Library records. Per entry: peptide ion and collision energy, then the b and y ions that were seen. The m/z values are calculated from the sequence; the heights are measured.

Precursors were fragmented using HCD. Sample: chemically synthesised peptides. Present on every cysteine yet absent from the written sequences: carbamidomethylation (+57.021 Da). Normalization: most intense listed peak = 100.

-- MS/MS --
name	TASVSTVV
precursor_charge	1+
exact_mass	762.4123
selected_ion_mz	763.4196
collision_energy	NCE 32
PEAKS
173.092,65% <b2>
217.155,40% <y2>
260.124,100% <b3>
318.202,6% <y3>
359.193,73% <b4>
405.234,12% <y4>
446.225,23% <b5>
547.272,17% <b6>
646.341,17% <b7>

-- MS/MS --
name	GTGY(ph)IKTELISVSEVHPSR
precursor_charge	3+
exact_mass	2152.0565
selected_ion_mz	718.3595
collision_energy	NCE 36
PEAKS
159.076,11% <b2>
175.119,22% <y1>
248.635,19% <y4 2+>
262.151,5% <y2>
298.169,3% <y5 2+>
359.204,76% <y3>
406.206,11% <y7 2+>
455.741,4% <y8 2+>
459.128,18% <b4>
496.263,50% <y4>
499.257,9% <y9 2+>
572.212,5% <b5>
595.331,42% <y5>
700.307,5% <b6>
724.374,28% <y6>
801.354,4% <b7>
811.406,100% <y7>
910.474,27% <y8>
930.397,18% <b8>
997.506,82% <y9>
1043.481,32% <b9>
1110.590,17% <y10>
1156.565,4% <b10>
1243.597,4% <b11>

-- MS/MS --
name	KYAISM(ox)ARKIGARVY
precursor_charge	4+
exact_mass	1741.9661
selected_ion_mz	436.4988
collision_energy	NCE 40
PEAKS
182.081,48% <y1>
281.150,4% <y2>
292.166,7% <b2>
363.203,22% <b3>
403.748,4% <y7 2+>
437.251,11% <y3>
476.287,9% <b4>
481.798,7% <y8 2+>
508.288,13% <y4>
517.317,43% <y9 2+>
565.309,100% <y5>
590.835,11% <y10 2+>
634.351,52% <y11 2+>
678.393,24% <y6>
690.893,24% <y12 2+>
726.411,17% <y13 2+>
806.488,20% <y7>